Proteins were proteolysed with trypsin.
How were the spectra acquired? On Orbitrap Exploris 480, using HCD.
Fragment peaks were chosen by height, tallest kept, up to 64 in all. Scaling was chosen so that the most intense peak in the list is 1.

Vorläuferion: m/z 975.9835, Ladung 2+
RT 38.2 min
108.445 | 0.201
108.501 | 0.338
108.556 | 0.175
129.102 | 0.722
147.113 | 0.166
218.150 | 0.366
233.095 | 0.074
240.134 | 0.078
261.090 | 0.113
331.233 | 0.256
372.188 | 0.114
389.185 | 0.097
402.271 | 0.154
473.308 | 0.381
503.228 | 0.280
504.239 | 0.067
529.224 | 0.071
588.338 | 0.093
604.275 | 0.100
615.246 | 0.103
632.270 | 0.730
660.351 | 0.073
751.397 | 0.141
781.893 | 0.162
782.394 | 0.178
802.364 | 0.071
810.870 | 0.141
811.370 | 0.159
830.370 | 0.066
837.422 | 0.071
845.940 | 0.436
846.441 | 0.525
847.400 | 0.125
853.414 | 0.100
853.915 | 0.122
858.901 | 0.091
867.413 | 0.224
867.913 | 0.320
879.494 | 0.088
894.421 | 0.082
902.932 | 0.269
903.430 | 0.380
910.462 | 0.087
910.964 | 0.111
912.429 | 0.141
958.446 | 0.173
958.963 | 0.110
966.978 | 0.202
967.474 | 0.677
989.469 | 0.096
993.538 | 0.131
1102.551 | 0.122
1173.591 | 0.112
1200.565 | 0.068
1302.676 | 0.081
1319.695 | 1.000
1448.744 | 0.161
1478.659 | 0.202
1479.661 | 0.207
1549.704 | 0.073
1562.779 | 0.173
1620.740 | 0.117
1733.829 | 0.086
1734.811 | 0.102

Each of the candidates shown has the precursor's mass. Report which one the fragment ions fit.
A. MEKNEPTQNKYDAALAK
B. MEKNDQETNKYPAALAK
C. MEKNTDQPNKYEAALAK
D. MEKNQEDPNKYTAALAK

The answer is MEKNEPTQNKYDAALAK, option A. The matched b and y ions number 29 for A, 20 for B, 21 for C and 20 for D.

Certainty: confident
Annotated peaks:
| m/z | ion |
|---|---|
| 147.113 | y(1)+ |
| 218.150 | y(2)+ |
| 331.233 | y(3)+ |
| 402.271 | y(4)+ |
| 473.308 | y(5)+ |
| 588.338 | y(6)+ |
| 751.397 | y(7)+ |
| 879.494 | y(8)+ |
| 993.538 | y(9)+ |
| 1319.695 | y(12)+ |
| 660.351 | y(12)++ |
| 1448.744 | y(13)+ |
| 1562.779 | y(14)+ |
| 781.893 | y(14)++ |
| 845.940 | y(15)++ |
| 910.462 | y(16)++ |
| 261.090 | b(2)+ |
| 389.185 | b(3)+ |
| 503.228 | b(4)+ |
| 632.270 | b(5)+ |
| 830.370 | b(7)+ |
| 1200.565 | b(10)+ |
| 1478.659 | b(12)+ |
| 1549.704 | b(13)+ |
| 1620.740 | b(14)+ |
| 810.870 | b(14)++ |
| 1733.829 | b(15)+ |
| 867.413 | b(15)++ |
| 902.932 | b(16)++ |
| 129.102 | y(1)-H2O+ |
| 1302.676 | y(12)-NH3+ |
| 837.422 | y(15)-NH3++ |
| 615.246 | b(5)-NH3+ |
| 802.364 | b(14)-NH3++ |
| 858.901 | b(15)-NH3++ |
| 894.421 | b(16)-NH3++ |
| 233.095 | a(2)+ |
| 604.275 | a(5)+ |
| 966.978 | precursor-H2O++ |
| 967.474 | precursor-NH3++ |
| 372.188 | int EKN |
| 782.394 | y(14)++ M+1 |
| 811.370 | b(14)++ M+1 |
| 846.441 | y(15)++ M+1 |
| 867.913 | b(15)++ M+1 |
| 903.430 | b(16)++ M+1 |
| 910.964 | y(16)++ M+1 |
| 1479.661 | b(12)+ M+1 |